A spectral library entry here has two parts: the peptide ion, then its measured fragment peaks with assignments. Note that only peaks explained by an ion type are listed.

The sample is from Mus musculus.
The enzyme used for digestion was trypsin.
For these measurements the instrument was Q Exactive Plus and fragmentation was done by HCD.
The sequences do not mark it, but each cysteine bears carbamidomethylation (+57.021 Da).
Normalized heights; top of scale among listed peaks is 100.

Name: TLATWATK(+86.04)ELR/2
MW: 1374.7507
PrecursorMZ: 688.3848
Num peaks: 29
145.097 3 internal AT-CO
158.093 3 y1-NH3
159.092 13 imm(W)
173.093 6 internal AT
175.120 14 y1
187.145 100 a2
215.140 47 b2
260.140 6 internal TW-CO
268.167 4 b3-H2O
286.177 13 b3
288.135 4 internal TW
288.204 12 y2
316.190 2 internal TK(+86.04)
359.174 2 internal ATW
369.216 6 b4-H2O
387.227 4 b4
417.247 4 y3
445.232 3 internal TK(+86.04)E
614.354 3 y4-NH3
631.380 7 y4
732.427 28 y5
785.451 4 y6-H2O
803.465 52 y6
972.516 3 y7-NH3
989.544 35 y7
1073.574 2 y8-NH3
1090.591 30 y8
1143.614 7 y9-H2O
1161.629 43 y9
Posterior probability: 90%

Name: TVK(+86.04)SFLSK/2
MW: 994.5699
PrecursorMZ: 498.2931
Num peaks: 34
120.081 4 imm(F)
129.103 13 y1-H2O
130.087 5 y1-NH3
147.113 9 y1
173.129 100 a2
183.113 2 b2-H2O
201.124 10 b2
207.113 3 internal SF-CO
216.134 5 y2-H2O
233.165 2 internal FL-CO
234.145 21 y2
235.108 5 internal SF
261.160 1 internal FL
274.177 2 internal K(+86.04)S-CO
284.162 4 internal K(+86.04)S-H2O
302.172 9 internal K(+86.04)S
314.209 2 internal VK(+86.04)
347.230 9 y3
348.192 4 internal SFL
397.245 1 b3-H2O
398.234 3 y6(2+)
401.240 1 internal VK(+86.04)S
415.258 2 b3
431.230 13 internal K(+86.04)SF-H2O
435.227 2 internal SFLS
447.774 1 y7(2+)
449.241 21 internal K(+86.04)SF
494.299 9 y4
562.328 4 internal K(+86.04)SFL
581.332 22 y5
631.346 1 b5-H2O
777.455 7 y6-H2O
795.464 39 y6
894.532 3 y7
Posterior probability: 90%

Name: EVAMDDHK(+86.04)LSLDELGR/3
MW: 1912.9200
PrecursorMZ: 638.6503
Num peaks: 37
102.055 8 a1
104.053 12 imm(M)
110.072 21 imm(H)
175.119 12 y1
201.124 100 a2
211.108 12 b2-H2O
229.119 21 b2
232.141 13 y2
245.077 6 internal DE
253.093 11 internal DH
282.146 16 b3-H2O
300.156 5 b3
345.226 19 y3
352.200 11 internal HK(+86.04)
368.121 16 internal DDH
445.196 5 internal SLDE
456.257 5 y4-H2O
467.228 10 internal DHK(+86.04)
474.268 38 y4
554.255 9 b9-H2O(2+)
582.252 23 internal DDHK(+86.04)
589.295 38 y5
627.345 24 y10(2+)
684.857 12 y11(2+)
702.382 16 y6
733.373 9 y12-H2O(2+)
733.871 11 y12-NH3(2+)
742.374 28 y12(2+)
742.877 29 y12(2+)+i
789.412 70 y7
807.899 12 y13(2+)
808.397 14 y13(2+)+i
834.406 6 y14-H2O(2+)
843.417 20 y14(2+)
902.497 76 y8
1116.633 35 y9
1253.677 6 y10
Posterior probability: 90%

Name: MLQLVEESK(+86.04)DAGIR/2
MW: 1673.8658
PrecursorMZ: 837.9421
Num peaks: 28
101.071 23 imm(Q)
104.053 5 imm(M)
175.120 15 y1
214.156 10 internal LQ-CO
217.138 36 a2
242.150 17 internal LQ
245.132 14 b2
341.219 7 internal QLV
345.229 9 y3
355.234 6 internal LQL
373.191 46 b3
416.263 100 y4
458.281 3 a4
486.277 10 b4
513.279 4 y5-H2O
514.268 5 y5-NH3
531.289 21 y5
706.877 5 y12-H2O(2+)
745.426 9 y6
832.454 22 y7
961.498 22 y8
1090.542 61 y9
1189.611 34 y10
1284.672 3 y11-H2O
1302.697 23 y11
1412.747 3 y12-H2O
1413.732 7 y12-NH3
1430.747 6 y12
Posterior probability: 90%

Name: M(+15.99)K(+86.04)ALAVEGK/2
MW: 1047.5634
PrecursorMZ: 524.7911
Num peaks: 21
102.055 9 imm(E)
129.103 49 y1-H2O
130.086 20 y1-NH3
147.113 29 y1
186.125 19 y2-H2O
187.109 30 y2-NH3
204.135 100 y2
256.167 28 internal ALA
298.178 16 b2-CH4SO
315.168 67 y3-H2O
333.178 64 y3
344.167 13 b2-H2O
355.237 9 internal ALAV
362.174 39 b2
369.214 31 b3-CH4SO
399.263 10 internal K(+86.04)AL
432.247 41 y4
492.793 22 prec-CH4SO(2+)
503.284 47 y5
616.370 71 y6
687.406 100 y7
Posterior probability: 90%

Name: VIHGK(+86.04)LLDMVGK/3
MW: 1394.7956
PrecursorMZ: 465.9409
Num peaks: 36
104.053 12 imm(M)
110.072 27 imm(H)
129.102 34 y1-H2O
130.087 14 y1-NH3
147.113 21 y1
152.107 28 y3(2+)
185.165 13 a2
186.124 18 y2-H2O
187.108 7 y2-NH3
195.088 16 internal HG
201.124 7 internal LD-CO
204.135 100 y2
219.080 25 internal DM-CO
229.119 11 internal LD
247.075 27 internal DM
251.151 10 internal IH
272.162 5 internal GK(+86.04)
302.184 8 b5-H2O(2+)
303.203 46 y3
311.189 10 b5(2+)
342.203 5 internal LLD
346.144 5 internal DMV
350.220 29 b3
360.159 9 internal LDM
407.241 18 b4
409.219 15 internal HGK(+86.04)
434.244 23 y4
522.305 14 internal IHGK(+86.04)
549.271 48 y5
593.380 23 a5
603.365 17 b5-H2O
621.374 61 b5
662.358 18 y6
706.465 9 a6
716.451 6 b6-H2O
734.458 24 b6
Posterior probability: 90%